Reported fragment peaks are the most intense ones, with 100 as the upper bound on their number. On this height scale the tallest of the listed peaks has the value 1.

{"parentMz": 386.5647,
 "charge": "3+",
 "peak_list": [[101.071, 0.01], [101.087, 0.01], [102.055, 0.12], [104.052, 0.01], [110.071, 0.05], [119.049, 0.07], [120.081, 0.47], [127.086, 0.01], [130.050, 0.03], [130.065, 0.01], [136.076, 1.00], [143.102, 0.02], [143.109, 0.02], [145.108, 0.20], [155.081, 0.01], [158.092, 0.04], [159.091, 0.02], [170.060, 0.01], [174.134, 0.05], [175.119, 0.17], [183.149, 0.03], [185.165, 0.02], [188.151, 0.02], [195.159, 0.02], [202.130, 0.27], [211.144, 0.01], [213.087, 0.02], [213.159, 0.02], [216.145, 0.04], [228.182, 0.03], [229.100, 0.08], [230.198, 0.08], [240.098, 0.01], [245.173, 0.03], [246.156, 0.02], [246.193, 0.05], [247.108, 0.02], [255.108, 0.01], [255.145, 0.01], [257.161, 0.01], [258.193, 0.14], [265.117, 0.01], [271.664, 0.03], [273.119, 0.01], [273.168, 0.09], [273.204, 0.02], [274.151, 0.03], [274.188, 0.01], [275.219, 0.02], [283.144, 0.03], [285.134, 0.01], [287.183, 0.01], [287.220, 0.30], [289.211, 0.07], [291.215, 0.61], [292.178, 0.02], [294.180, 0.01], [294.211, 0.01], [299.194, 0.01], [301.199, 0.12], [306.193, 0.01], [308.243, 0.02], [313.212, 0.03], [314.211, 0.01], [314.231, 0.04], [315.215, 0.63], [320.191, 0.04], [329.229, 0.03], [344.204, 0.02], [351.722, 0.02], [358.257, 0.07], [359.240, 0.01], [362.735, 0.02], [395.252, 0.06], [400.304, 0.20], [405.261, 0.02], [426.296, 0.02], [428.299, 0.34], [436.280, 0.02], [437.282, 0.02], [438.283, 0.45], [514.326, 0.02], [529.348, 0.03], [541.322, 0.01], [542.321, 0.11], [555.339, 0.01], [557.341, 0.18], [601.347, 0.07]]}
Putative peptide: (+144.10)-GLLEYFK(+144.10) (firm)
Modifications: an iTRAQ 4-plex tag on the N-terminus and an iTRAQ 4-plex tag on K7 | Calculated mass: 1156.6736 Da | Matched intensity: 69% | Residues whose order the peaks leave open: none
Explained peaks: 291.215 y1, 438.283 y2, 601.347 y3, 202.130 b1, 315.215 b2, 428.299 b3, 557.341 b4, 273.204 y1-H2O, 274.188 y1-NH3, 174.134 a1, 287.220 a2, 400.304 a3, 529.348 a4, 102.055 immonium E, 120.081 immonium F, 136.076 immonium Y, 145.108 whole tag

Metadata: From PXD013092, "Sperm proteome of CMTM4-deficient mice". The biological source of the sample is Mus musculus. Recorded for this sample: material: sperm; itraq mix: Cmtm4 knockout and wild type. The proteins were cleaved with trypsin. The data come from Q Exactive.